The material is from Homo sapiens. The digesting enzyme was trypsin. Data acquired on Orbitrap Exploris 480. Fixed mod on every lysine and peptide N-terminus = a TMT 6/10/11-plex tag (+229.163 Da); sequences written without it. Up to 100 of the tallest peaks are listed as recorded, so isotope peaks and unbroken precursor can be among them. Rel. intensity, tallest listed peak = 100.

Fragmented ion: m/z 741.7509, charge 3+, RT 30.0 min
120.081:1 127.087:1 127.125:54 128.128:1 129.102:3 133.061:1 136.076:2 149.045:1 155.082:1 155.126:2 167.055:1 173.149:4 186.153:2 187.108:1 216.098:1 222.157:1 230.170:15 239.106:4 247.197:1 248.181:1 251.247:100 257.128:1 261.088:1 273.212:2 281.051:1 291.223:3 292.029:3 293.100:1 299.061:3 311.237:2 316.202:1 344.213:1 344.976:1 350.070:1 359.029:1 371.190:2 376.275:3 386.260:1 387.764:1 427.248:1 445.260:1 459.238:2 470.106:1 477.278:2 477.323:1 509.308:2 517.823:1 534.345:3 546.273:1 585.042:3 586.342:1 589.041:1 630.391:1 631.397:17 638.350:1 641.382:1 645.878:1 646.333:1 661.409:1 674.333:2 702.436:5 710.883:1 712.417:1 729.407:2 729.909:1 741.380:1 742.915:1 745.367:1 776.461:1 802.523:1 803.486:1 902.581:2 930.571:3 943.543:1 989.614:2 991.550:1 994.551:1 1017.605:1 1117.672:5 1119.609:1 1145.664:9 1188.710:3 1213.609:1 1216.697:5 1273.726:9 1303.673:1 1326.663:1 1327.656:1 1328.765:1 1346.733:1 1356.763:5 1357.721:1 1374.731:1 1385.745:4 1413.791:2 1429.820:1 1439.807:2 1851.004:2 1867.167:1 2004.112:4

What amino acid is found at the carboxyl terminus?
The residue is lysine (K).

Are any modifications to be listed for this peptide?
Yes, the peptide has oxidation on M10.

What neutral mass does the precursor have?
The calculation (m/z − 1.00728) × 3 returns 2222.231 Da.

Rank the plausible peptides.
TNKGASQAGM(ox)TAPGTK (secure, 99%)

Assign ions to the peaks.
376.275 = y1, 477.323 = y2, 534.345 = y3, 631.397 = y4, 316.202 = y4 2+, 702.436 = y5, 803.486 = y6, 445.260 = b2, 802.523 = b3, 930.571 = b5, 1017.605 = b6, 509.308 = b6 2+, 1145.664 = b7, 1216.697 = b8, 1273.726 = b9, 710.883 = b10 2+, 943.543 = y8-CH4SO, 1357.721 = y13-CH4SO, 427.248 = b2-H2O, 1356.763 = b10-CH4SO, 902.581 = a5, 989.614 = a6, 1117.672 = a7, 1188.710 = a8, 216.098 = internal-GAS, 230.170 = whole tag, 127.125 = tag reporter, 128.128 = tag reporter

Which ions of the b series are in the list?
b2, b3, b5, b6, b7, b8, b9 and b10.

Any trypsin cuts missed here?
n = 1; after K3.

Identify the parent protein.
Calponin-1 (CNN1, P51911), residues 210 to 225.

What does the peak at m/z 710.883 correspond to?
Assignment for m/z 710.883: b10 2+, i.e. the first 10 residues (TNKGASQAGM), charge 2+.